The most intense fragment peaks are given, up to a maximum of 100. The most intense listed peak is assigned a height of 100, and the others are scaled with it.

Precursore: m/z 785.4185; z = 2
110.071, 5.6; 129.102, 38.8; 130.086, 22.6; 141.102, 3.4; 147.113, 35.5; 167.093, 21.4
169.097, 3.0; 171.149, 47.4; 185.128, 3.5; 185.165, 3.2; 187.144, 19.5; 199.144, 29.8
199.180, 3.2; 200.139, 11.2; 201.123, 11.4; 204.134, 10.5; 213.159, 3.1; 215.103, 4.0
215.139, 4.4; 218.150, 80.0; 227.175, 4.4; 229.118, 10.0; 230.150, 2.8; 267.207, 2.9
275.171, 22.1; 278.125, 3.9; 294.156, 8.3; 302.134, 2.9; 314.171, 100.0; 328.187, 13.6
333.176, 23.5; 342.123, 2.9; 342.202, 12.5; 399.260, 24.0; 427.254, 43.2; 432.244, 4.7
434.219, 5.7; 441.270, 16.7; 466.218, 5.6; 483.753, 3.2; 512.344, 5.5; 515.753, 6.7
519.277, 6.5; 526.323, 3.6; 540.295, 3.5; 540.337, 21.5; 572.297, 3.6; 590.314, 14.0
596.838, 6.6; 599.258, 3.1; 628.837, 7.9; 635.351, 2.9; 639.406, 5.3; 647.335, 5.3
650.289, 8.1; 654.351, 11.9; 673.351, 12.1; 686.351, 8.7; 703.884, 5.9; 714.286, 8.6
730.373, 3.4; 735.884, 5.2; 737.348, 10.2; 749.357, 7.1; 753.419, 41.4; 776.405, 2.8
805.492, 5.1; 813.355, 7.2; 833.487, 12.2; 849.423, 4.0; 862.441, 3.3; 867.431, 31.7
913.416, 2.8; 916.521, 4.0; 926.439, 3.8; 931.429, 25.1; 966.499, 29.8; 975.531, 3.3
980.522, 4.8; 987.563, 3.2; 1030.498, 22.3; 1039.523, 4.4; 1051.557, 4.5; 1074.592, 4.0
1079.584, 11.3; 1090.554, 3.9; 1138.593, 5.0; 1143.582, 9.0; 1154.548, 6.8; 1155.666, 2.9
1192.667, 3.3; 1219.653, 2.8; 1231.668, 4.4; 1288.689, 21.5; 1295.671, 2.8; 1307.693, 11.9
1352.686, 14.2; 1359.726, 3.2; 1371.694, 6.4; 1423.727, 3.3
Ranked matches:
- VVDLIVH[+57.0215]M[+15.9949]ASVDAK, probability 90%
Chemical formula: C68H116N18O22S
Precursor error: -0.5 ppm
Intensity explained: 84%
Organism: Acetivibrio thermocellus
Fragment matches: 314.171 b3, 218.150 y2, 171.149 a2, 427.254 b4, 753.419 p-CH4SO^2, 129.102 y1-H2O, 147.113 y1, 867.431 y8-CH4SO, 199.144 b2, 966.499 y9-CH4SO, 931.429 y8, 399.260 a4, 333.176 y3, 130.086 y1-NH3, 1030.498 y9, 1288.689 b12-CH4SO, 540.337 b5, 441.270 int(VDLI), 1352.686 b12, 590.314 y6, 328.187 int(VDL), 342.202 int(DLI), 833.487 b7, 673.351 y7-CH4SO, 1307.693 y12-CH4SO, 654.351 y12-CH4SO^2, 201.123 y2-NH3, 1079.584 y10-CH4SO, 200.139 y2-H2O, 737.348 y7, 229.118 int(DL), 1143.582 y10, 686.351 y12^2, 294.156 int(VH[+57.0215]), 628.837 y11^2, 515.753 y9^2, 596.838 y11-CH4SO^2, 519.277 y5, 1371.694 y12, 703.884 y13-CH4SO^2, 434.219 y8-CH4SO^2, 110.071 imm(H), 466.218 y8^2, 512.344 a5, 639.406 b6, 735.884 y13^2, 805.492 a7, 1138.593 b10, 980.522 b8, 432.244 y4, 1051.557 b9, 227.175 int(LI), 916.521 b8-CH4SO, 1074.592 b10-CH4SO, 215.103 int(VD), 572.297 y10^2, 540.295 y10-CH4SO^2, 1192.667 y11-CH4SO, 1423.727 b13, 185.165 int(IV-CO), 483.753 y9-CH4SO^2, 1359.726 b13-CH4SO, 987.563 b9-CH4SO, 199.180 int(LI-CO), 213.159 int(IV), 342.123 int(H[+57.0215]M[+15.9949]), 302.134 int(SVD), 1219.653 b11-H2O, 776.405 p-H2O^2, 913.416 y8-H2O

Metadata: Experimental condition: organism: SEM1b microbial consortium (Ruminiclostridium thermocellum, Coprothermobacter proteolyticus, Methanothermobacter thermautotrophicus and others); material: cells from culture; medium: spruce cellulose medium; time: 13 h. The digesting enzyme was trypsin. Spectra were recorded on Q Exactive using HCD fragmentation.